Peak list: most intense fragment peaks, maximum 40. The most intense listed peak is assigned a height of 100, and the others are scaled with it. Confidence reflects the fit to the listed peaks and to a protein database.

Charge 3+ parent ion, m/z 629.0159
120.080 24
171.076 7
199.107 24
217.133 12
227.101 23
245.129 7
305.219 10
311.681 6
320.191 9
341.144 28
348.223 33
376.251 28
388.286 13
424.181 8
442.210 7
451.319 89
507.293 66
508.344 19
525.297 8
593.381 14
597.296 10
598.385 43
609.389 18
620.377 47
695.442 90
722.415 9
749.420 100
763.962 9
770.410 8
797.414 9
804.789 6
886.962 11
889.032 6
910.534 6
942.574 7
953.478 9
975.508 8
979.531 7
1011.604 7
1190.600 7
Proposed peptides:
#1 [TMTpro]-AMLEPENTPFK[TMTpro] | 99%
Modifications: a TMTpro tag on the N-terminus and a TMTpro tag on K11; Elemental formula: C73[13C]14H139N15[15N]4O24S; Precursor error: -2.8 ppm; Matched intensity: 73%; Bonds covered: 8 of 10; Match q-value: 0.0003; Source protein: DmX-like protein 2 (DMXL2, Q8TDJ6); Position in protein: 2592-2602; Precursor neutral mass: 1884.026 Da; Order taken from the database: P5-E6, N7-T8
Fragment matches:
451.319 y1
598.385 y2
695.442 y3
348.223 y3^2
910.534 y5
376.251 b1
507.293 b2
620.377 b3
749.420 b4
975.508 b6
1190.600 b8
199.107 int TP
227.101 int EP
245.129 int ML
341.144 int PEN
120.080 imm F

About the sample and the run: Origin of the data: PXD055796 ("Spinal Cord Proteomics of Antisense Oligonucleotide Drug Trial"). Species sampled: Homo sapiens. The proteins underwent trypsin digestion. Instrument: Orbitrap Astral (fragmentation by HCD).